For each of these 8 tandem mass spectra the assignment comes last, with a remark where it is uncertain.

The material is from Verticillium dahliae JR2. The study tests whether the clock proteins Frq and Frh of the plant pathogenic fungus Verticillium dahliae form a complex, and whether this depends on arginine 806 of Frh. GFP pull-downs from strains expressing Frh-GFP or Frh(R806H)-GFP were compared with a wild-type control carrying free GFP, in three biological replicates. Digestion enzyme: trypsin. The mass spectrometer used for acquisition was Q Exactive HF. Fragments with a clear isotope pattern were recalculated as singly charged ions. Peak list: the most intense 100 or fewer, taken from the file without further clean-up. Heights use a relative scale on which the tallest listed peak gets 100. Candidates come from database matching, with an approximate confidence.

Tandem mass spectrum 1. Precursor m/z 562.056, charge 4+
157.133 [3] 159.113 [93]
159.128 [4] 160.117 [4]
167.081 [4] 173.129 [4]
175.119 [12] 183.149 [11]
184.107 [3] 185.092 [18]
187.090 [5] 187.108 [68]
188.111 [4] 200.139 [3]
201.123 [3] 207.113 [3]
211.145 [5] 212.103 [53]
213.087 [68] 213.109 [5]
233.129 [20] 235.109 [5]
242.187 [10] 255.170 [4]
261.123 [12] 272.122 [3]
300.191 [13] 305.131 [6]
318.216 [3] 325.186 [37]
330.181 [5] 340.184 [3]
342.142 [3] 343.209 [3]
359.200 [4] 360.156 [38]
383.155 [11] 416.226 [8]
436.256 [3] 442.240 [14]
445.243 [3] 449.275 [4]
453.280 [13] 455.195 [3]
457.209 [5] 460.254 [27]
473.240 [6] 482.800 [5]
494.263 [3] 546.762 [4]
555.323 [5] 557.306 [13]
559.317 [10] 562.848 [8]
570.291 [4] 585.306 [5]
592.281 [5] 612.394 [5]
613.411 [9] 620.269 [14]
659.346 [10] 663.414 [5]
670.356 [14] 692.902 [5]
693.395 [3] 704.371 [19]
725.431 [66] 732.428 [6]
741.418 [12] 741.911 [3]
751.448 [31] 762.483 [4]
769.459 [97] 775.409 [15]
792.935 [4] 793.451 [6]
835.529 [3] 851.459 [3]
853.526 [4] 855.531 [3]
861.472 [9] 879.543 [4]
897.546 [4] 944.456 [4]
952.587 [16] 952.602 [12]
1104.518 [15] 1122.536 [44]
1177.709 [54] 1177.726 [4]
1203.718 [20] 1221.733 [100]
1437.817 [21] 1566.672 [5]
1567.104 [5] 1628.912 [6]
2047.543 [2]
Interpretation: unassigned

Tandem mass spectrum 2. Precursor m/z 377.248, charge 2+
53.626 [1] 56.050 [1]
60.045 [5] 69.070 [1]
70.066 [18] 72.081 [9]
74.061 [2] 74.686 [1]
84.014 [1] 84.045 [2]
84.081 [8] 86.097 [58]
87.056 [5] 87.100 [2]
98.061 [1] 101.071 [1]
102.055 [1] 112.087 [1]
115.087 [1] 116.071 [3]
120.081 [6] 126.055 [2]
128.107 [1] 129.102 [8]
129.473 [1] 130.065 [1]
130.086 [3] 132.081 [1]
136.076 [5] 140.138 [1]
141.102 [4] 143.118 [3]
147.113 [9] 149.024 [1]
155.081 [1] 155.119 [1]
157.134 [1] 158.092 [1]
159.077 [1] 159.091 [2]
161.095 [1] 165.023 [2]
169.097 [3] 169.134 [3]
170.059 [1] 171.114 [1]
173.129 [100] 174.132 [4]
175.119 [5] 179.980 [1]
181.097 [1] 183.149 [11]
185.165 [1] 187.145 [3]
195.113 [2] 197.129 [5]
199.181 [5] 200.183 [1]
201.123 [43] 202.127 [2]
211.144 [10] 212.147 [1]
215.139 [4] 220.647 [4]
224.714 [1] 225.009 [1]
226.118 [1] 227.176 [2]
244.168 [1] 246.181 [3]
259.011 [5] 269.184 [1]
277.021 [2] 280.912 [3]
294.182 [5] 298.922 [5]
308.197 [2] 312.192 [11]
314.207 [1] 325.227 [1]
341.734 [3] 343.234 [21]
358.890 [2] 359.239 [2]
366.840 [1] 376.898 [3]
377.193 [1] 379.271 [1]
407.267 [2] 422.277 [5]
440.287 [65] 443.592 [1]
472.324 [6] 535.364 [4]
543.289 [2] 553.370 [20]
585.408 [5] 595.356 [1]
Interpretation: SLLPPVK [highly likely, 90%]
Marked peaks:
60.045	a1
70.066	imm(P)
72.081	imm(V)
84.081	imm(K-NH3)
86.097	imm(L/I)
87.100	imm(L/I) isotope
129.102	y1-H2O
130.086	y1-NH3
147.113	y1
169.134	PV-CO internal
173.129	a2
174.132	a2 isotope
183.149	LP-CO internal
195.113	PP internal
197.129	PV internal
199.181	LL-CO internal
200.183	LL-CO internal isotope
201.123	b2
202.127	b2 isotope
211.144	LP internal
212.147	LP internal isotope
220.647	y4 2+
227.176	LL internal
246.181	y2
294.182	PPV internal
308.197	LPP internal
314.207	b3
343.234	y3
407.267	LPPV internal
422.277	y4-H2O
440.287	y4
553.370	y5

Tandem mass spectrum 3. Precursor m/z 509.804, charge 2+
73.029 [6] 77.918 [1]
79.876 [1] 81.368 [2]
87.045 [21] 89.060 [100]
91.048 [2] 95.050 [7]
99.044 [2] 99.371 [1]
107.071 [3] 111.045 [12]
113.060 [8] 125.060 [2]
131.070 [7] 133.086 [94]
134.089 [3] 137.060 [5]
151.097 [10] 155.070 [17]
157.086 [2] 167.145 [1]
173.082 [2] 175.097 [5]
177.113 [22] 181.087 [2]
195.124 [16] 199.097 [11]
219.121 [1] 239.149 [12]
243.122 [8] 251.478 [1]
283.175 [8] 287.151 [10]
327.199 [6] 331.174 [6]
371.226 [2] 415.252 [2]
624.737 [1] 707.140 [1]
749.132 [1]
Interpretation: no reliable match

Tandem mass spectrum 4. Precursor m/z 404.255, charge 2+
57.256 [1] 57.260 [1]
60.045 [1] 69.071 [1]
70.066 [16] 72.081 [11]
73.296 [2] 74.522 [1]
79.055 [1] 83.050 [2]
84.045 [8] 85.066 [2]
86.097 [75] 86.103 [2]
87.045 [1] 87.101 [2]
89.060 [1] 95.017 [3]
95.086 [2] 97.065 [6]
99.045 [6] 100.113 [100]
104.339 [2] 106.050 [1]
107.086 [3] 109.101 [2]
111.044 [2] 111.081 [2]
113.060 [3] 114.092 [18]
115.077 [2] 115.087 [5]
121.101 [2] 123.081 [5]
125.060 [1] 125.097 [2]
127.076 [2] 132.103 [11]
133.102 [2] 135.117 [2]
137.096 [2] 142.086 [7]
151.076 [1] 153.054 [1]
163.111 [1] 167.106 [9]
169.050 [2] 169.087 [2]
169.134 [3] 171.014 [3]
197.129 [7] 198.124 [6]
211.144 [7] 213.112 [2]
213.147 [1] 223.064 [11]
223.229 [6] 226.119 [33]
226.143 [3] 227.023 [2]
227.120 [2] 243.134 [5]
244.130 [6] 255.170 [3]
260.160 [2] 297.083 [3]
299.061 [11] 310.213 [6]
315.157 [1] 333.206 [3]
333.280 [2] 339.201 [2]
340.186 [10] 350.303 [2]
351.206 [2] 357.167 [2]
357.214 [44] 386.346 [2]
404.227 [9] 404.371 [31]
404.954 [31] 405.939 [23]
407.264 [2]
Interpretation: no reliable match

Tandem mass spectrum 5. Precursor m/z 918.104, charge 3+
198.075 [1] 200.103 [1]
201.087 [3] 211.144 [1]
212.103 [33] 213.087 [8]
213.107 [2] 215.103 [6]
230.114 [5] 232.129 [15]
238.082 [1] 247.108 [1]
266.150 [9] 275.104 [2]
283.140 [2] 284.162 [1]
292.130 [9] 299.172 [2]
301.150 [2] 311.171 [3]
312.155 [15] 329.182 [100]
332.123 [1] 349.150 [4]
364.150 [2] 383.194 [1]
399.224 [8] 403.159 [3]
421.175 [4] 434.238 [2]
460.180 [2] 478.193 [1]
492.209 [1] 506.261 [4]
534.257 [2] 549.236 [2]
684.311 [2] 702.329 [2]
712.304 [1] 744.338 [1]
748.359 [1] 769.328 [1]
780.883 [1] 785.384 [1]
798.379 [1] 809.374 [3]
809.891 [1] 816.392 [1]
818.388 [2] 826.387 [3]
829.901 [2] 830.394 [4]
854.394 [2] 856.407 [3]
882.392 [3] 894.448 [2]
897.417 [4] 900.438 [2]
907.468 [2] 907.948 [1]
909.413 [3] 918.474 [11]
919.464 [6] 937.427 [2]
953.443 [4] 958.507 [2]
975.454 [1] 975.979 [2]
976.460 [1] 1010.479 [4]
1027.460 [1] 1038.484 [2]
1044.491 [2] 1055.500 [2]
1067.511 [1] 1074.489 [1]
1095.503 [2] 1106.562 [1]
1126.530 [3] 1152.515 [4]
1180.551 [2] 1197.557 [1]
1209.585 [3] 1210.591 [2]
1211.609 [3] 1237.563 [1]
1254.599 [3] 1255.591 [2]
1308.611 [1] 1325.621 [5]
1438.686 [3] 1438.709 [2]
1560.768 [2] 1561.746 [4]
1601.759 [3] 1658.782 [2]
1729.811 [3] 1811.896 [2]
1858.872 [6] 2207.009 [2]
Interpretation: unknown

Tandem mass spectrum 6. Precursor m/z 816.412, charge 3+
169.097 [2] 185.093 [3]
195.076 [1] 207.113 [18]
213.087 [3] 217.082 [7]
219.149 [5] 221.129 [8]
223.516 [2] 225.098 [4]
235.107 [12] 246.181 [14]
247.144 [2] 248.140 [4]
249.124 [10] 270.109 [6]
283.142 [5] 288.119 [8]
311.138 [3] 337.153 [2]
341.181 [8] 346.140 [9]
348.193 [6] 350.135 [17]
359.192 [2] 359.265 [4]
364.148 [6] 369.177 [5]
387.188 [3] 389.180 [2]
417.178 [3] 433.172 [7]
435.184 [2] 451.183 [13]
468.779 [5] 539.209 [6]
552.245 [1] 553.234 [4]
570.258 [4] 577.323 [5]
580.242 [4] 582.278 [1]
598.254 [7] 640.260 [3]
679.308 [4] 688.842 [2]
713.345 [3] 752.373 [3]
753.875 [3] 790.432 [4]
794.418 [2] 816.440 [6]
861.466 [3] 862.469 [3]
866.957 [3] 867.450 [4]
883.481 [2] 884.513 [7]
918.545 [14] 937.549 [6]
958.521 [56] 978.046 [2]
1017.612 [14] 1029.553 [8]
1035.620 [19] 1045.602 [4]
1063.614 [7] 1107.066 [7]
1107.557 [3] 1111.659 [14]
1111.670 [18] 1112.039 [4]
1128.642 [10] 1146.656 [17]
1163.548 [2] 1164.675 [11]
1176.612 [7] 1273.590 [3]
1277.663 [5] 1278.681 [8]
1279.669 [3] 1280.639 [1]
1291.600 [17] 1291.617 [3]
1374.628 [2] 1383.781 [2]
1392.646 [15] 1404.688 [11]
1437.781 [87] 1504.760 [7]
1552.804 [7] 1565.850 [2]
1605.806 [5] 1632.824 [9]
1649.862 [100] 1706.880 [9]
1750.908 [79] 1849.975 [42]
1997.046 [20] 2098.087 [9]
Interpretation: not identified

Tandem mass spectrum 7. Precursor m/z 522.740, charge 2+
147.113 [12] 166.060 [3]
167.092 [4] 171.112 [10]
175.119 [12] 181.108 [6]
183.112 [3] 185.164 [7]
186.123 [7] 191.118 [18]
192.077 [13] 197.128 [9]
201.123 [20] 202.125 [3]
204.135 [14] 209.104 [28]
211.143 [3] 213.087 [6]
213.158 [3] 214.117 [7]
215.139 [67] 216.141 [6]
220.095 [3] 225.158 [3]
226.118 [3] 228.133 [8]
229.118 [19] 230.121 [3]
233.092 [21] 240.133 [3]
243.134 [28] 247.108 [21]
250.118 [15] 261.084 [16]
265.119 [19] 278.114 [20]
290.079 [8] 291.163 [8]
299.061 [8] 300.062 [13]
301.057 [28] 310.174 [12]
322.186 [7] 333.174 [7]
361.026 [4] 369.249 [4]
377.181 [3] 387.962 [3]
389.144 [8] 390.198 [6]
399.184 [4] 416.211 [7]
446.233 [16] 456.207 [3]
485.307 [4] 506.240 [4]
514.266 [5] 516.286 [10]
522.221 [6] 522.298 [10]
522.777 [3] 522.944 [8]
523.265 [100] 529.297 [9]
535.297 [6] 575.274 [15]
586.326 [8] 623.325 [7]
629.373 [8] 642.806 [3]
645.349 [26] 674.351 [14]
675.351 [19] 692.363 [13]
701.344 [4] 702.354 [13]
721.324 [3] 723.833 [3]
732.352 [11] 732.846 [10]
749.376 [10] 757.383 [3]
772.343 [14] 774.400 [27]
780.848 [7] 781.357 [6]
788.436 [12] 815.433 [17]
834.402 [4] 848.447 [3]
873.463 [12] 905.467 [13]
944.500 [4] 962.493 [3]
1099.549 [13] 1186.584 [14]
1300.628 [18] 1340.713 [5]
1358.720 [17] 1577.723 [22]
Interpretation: unassigned

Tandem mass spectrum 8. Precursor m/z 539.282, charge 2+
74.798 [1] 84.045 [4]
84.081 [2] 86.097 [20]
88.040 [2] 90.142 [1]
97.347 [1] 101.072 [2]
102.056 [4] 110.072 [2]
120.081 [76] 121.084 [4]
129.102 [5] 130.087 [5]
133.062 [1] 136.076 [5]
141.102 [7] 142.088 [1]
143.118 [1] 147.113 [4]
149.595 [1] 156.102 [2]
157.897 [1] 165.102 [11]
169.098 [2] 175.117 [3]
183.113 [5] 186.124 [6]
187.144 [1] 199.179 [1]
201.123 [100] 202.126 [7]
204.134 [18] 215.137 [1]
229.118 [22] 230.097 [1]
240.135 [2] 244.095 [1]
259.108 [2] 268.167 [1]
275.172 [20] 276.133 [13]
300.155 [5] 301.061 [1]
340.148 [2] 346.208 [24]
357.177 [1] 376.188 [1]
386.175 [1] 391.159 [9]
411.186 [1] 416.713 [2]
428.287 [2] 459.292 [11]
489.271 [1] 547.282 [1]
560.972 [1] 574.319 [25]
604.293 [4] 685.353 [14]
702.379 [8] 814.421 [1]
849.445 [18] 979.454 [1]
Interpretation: unknown